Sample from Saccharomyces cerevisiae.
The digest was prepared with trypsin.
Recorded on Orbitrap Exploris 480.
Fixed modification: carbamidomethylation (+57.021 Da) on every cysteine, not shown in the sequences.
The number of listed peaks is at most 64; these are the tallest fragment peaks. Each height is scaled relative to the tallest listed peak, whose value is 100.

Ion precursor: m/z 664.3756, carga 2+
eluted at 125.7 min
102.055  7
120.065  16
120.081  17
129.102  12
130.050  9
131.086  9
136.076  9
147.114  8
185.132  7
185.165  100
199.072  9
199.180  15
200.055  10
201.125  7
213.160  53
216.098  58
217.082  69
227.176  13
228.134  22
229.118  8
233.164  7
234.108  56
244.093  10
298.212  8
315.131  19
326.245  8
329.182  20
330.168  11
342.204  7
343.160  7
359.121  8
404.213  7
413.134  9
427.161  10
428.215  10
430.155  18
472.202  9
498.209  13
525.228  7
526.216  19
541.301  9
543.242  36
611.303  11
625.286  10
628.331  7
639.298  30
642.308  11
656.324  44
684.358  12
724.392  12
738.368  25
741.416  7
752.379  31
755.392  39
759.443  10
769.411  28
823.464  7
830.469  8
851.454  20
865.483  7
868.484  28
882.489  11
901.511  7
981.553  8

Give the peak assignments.
102.055 y1-H2O
120.065 y1
185.165 a2
199.180 int. IL-CO
201.125 int. LD-CO
213.160 b2
216.098 y2-H2O
217.082 y2-NH3
227.176 int. IL
228.134 int. LN
229.118 int. LD
234.108 y2
244.093 int. NE
298.212 int. ALL
315.131 int. NEA
326.245 b3
329.182 y3-H2O
330.168 y3-NH3
342.204 int. ILD
343.160 int. LDN
359.121 int. DNE
428.215 int. NEAL
430.155 int. DNEA
472.202 int. LDNE
684.358 b6
738.368 b7-NH3
755.392 b7
851.454 b8-NH3
868.484 b8
981.553 b9

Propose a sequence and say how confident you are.
VILDNEALLLNT
Probability correct: 0.99

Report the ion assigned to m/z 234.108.
m/z 234.108 is labelled y2, which refers to the last 2 residues (NT), charge 1+.

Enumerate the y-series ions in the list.
y1 and y2.

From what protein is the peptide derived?
Prohibitin-2 (PHB2, P50085), residues 288 to 299.

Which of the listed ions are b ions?
b2, b3, b6, b7, b8 and b9.